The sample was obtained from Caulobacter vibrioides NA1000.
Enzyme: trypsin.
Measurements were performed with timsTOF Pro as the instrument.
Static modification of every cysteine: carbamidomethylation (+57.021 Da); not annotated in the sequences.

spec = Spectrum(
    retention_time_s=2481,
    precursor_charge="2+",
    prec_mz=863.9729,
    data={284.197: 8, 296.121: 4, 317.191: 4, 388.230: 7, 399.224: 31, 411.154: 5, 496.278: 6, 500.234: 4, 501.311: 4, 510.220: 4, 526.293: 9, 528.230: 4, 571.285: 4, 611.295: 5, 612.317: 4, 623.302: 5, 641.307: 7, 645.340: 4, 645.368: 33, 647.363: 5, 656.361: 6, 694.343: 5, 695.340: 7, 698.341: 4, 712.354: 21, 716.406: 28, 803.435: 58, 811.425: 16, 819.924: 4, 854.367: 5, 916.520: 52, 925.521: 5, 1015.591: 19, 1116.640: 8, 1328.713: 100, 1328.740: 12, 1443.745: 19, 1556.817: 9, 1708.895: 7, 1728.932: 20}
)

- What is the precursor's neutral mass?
  1725.931 Da, from (m/z − 1.00728) × 2.

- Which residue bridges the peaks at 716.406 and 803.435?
  Spacing 87.029 -> serine (S), residue mass 87.032.

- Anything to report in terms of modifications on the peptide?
  No modification to report.

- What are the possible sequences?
  VALDPDTVLSAGSLAAAR
Confidence in the match: 0.99

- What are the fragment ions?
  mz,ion
284.197,b3
317.191,y3
388.230,y4
399.224,b4
496.278,b5
501.311,y5
611.295,b6
645.368,y7
694.343,b7-H2O
712.354,b7
716.406,y8
803.435,y9
811.425,b8
916.520,y10
1015.591,y11
1116.640,y12
1328.713,y14
1443.745,y15
1556.817,y16